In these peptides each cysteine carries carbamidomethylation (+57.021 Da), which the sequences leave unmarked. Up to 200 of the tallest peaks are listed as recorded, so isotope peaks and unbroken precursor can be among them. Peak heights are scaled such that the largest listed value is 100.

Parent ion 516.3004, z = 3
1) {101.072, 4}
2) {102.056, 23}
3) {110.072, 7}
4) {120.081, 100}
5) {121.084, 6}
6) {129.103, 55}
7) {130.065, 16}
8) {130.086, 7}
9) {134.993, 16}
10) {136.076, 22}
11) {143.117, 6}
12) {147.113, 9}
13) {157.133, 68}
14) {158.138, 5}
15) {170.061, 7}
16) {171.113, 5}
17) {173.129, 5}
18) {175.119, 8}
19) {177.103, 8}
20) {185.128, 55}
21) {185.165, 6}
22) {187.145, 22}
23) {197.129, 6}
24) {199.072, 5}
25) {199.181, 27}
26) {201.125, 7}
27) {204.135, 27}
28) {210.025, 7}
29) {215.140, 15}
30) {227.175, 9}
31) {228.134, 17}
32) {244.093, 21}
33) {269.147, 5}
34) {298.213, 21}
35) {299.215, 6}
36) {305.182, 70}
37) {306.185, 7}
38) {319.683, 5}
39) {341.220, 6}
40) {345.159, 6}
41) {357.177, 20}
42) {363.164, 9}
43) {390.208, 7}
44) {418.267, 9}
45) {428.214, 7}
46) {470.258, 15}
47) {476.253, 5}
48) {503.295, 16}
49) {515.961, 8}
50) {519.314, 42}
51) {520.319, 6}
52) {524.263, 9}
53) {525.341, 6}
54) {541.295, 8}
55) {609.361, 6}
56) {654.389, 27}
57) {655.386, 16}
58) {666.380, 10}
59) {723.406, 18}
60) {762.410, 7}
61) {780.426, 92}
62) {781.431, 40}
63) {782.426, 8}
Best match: ALLLNELGGFTITGK (50%); alternatively ALLLNELGGFTLTGK (50%)
The I/L forms fit the peaks equally well.
Precursor neutral mass: 1545.879 Da
Labelled peaks under the best match: immonium E (102.06), immonium F (120.08), immonium F 13C (121.08), y1-H2O (129.10), y1-NH3 (130.09), internal LG-CO (143.12), y1 (147.11), a2 (157.13), a2 13C (158.14), internal LG (171.11), b2 (185.13), internal TI-CO (187.15), internal TI-H2O (197.13), internal LL-CO (199.18), y4-NH3²⁺ (201.13), y2 (204.14), internal TI (215.14), internal LL (227.18), internal LN (228.13), internal NE (244.09), b3 (298.21), b3 13C (299.22), y3 (305.18), y3 13C (306.19), internal LLN (341.22), internal LNE (357.18), internal GGFT (363.16), y4 (418.27), internal LLNE (470.26), y5 (519.31), y5 13C (520.32), b5 (525.34), b6 (654.39), y6 (666.38), y7 (723.41), y8-H2O (762.41), y8 (780.43), y8 13C (781.43)

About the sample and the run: Species in the dataset: Homo sapiens and Mus musculus. Recorded for this sample: material: iPSC-derived cardiomyocytes; time: day 39 of differentiation; extract: mitochondria-enriched protein extract. Cleavage enzyme: trypsin. MS used: Q Exactive.